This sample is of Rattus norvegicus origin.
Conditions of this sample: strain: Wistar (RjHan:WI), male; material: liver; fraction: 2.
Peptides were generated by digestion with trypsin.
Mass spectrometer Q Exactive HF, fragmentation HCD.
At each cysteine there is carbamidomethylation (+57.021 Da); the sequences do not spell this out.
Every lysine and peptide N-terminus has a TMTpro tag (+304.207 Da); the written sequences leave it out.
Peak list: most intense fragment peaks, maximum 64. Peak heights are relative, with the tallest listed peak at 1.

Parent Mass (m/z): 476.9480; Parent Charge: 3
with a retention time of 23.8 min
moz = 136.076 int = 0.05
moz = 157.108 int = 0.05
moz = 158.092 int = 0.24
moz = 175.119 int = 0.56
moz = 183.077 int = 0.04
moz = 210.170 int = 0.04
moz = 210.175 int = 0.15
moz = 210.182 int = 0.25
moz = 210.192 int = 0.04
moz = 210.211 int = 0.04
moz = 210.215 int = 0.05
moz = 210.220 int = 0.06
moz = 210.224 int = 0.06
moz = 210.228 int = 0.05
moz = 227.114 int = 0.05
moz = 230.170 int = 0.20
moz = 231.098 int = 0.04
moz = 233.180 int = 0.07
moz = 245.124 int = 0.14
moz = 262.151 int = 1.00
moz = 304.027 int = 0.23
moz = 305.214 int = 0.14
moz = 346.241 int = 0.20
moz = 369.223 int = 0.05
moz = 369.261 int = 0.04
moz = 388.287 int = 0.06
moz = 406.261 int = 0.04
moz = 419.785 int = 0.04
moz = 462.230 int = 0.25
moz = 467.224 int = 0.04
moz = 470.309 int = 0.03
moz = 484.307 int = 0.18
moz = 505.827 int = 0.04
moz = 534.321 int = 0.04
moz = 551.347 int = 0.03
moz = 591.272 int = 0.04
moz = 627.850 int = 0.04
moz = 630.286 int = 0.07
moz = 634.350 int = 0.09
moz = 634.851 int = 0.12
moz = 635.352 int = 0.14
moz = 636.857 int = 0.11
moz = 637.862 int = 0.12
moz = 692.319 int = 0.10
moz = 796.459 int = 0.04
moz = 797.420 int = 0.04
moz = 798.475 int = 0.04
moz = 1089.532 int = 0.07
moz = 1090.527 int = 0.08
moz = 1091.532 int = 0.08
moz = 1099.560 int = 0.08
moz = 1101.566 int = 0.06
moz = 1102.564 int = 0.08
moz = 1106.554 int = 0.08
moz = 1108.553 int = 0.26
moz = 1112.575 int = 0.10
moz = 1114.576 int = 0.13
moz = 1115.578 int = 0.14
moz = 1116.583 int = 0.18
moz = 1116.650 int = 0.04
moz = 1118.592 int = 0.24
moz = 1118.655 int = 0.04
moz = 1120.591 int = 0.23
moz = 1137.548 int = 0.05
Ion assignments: {"y_1 +R": 175.119, "y_2 +S": 262.151, "y_4 +AE": 462.230, "y_5 +E": 591.272, "y_6 +T": 692.319, "b_1^2 +K": 369.261, "b_2^2 +T": 419.785, "b_3^2 +E": 484.307, "y_1-H2O": 157.108, "y_1-NH3": 158.092, "y_2-NH3": 245.124, "whole tag": 305.214}
Candidates: {"KTEAESR": "98%"}
Modified residues: only the fixed ones | Calculated mass: 1427.8229 Da | Mass error: -0.5 ppm | Matched intensity: 37% | Bond coverage: 5 of 6 | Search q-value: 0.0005 | Observed mass: 1427.822 Da | Order not shown by the fragments: A4-E5